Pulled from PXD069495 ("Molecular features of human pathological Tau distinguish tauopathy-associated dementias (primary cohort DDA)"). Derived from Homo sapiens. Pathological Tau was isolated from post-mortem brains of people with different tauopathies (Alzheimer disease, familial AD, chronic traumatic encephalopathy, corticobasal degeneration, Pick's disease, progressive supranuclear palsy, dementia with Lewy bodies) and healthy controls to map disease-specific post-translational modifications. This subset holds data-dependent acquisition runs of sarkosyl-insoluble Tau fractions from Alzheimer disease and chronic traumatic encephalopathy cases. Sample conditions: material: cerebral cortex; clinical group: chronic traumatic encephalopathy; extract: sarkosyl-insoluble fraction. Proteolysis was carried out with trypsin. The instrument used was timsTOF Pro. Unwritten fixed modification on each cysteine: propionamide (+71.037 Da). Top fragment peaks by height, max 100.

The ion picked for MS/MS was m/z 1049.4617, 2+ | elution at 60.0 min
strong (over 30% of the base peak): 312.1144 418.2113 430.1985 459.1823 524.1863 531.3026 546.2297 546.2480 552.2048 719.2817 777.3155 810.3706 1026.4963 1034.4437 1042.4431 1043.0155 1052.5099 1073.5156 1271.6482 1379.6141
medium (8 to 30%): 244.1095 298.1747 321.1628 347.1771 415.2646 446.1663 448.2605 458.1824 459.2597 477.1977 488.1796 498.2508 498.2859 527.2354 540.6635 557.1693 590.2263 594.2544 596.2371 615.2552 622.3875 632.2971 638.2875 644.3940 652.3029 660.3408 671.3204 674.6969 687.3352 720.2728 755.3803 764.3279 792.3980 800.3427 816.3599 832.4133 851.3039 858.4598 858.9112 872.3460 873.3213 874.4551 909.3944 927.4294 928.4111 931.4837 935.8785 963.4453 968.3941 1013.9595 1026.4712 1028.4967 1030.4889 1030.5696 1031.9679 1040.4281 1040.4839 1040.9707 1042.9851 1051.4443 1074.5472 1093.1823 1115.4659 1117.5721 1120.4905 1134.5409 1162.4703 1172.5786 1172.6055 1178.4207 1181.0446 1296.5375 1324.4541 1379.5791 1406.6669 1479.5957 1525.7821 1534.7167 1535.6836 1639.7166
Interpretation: CHFDYNPYNDNLIPCK
Reliability: high, 90%
Other possibilities: none close
Modifications: only the fixed ones
Formula: C93H132N24O28S2
Backbone bonds with an ion: 6 of 15
Protein match: Protein PALS2 (PALS2, Q9NZW5)
Organism: Homo sapiens
Neutral mass: 2096.909 Da
Order taken from the database: C1-H2, D4-N6, P7-L12, C15-K16
Explained peaks: b2 (312.1144) | y2 (321.1628) | y3 (418.2113) | b3 (459.1823) | y4 (531.3026) | b6 (851.3039) | y13 (1639.7166)